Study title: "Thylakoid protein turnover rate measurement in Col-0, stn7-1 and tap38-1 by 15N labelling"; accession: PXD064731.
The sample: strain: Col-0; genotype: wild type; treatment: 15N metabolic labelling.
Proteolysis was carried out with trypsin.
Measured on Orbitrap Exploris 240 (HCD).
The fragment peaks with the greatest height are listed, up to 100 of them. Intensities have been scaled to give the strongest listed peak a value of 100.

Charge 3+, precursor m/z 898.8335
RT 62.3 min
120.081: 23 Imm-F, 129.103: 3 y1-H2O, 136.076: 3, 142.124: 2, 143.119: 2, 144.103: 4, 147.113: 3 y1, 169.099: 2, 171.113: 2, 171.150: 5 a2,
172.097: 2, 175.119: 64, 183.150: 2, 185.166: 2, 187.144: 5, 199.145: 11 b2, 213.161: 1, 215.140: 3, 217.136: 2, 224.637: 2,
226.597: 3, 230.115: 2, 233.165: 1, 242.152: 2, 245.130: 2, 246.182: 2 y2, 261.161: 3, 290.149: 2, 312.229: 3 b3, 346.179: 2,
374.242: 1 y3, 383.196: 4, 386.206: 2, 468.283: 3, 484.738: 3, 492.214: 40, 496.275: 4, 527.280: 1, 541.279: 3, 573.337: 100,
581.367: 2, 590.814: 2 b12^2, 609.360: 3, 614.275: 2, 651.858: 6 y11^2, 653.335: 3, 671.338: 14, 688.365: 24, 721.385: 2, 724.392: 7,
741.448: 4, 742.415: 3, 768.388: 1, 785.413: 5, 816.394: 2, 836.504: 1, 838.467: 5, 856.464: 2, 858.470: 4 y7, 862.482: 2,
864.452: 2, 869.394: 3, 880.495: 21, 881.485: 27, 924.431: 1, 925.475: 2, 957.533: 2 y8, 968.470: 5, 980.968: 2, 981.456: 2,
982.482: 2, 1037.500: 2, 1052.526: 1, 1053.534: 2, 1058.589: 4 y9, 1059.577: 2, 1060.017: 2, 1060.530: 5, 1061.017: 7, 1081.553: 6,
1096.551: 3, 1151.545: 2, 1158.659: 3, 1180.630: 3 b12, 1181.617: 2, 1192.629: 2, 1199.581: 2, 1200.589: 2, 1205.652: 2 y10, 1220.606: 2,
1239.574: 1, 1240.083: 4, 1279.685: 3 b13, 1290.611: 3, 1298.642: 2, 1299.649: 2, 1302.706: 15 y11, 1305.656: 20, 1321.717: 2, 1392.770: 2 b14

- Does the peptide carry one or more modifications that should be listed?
  None to report.

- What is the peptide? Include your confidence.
  VVLPEGSKDPSAVLPFTVNQELQVK (0.99)

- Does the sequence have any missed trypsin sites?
  1, namely after K8.

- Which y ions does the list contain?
  y1, y2, y3, y7, y8, y9, y10 and y11.